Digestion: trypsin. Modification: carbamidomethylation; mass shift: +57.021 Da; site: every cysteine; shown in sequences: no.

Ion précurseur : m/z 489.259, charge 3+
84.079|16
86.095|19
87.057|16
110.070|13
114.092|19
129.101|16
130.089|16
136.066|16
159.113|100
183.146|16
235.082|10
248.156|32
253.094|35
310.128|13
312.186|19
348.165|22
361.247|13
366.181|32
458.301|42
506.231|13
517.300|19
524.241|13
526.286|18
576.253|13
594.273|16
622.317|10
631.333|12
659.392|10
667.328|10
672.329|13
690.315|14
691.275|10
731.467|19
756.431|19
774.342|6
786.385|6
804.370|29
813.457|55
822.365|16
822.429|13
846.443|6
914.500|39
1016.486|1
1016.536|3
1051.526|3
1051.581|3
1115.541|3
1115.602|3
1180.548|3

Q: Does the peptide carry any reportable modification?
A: No modifications to list.

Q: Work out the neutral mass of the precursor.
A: Using (m/z − 1.00728) × 3, the mass is 1464.755 Da.

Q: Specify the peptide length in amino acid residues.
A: Peptide length = 14 residues.

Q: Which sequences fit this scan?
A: SVIDHTGPSNPLTK
Est. probability: 99%

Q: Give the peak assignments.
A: a2 159.113; y8 813.457; y4 458.301; y9 914.500; internal DH 253.094; y2 248.156; internal IDH 366.181; imm(L/I) 86.095; y7 756.431; y10 2+ 526.286; imm(K-NH3) 84.079; imm(N) 87.057; y1-H2O 129.101; y1-NH3 130.089; imm(H) 110.070; y3 361.247; y12-H2O 2+ 631.333; y10 1051.581

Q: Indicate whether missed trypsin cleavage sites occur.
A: None.

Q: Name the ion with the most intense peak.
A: That peak, m/z 159.113, is a2: the first 2 residues (SV), charge 1+, minus CO.

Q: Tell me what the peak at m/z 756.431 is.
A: The peak at m/z 756.431 is assigned to y7, which represents the last 7 residues (PSNPLTK), charge 1+.

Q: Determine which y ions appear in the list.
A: y2, y3, y4, y7, y8, y9 and y10.